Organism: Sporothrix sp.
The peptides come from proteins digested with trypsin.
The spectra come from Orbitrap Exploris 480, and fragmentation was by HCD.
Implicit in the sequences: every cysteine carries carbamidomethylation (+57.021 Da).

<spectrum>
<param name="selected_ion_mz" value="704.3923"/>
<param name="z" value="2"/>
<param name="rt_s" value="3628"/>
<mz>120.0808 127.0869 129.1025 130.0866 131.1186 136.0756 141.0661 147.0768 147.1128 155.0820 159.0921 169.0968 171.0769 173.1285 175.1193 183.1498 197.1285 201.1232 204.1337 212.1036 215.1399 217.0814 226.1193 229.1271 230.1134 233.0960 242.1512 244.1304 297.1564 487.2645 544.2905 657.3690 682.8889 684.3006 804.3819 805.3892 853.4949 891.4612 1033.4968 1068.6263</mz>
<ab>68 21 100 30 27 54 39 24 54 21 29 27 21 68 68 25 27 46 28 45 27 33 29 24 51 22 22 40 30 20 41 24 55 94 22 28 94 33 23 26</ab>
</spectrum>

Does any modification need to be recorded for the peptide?
Yes, it carries carbamylation on the N-terminus.

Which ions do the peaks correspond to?
129.1025 (y1-H2O) | 130.0866 (y1-NH3) | 141.0661 (b1) | 147.1128 (y1) | 159.0921 (Imm-W) | 204.1337 (y2) | 212.1036 (b2) | 487.2645 (y4) | 544.2905 (y5) | 657.3690 (y6) | 853.4949 (y8) | 1068.6263 (y10)

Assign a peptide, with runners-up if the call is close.
1) [Carbamyl]-PAQSKPVIGPWGK: probable, 85%
2) other: unlikely, 15%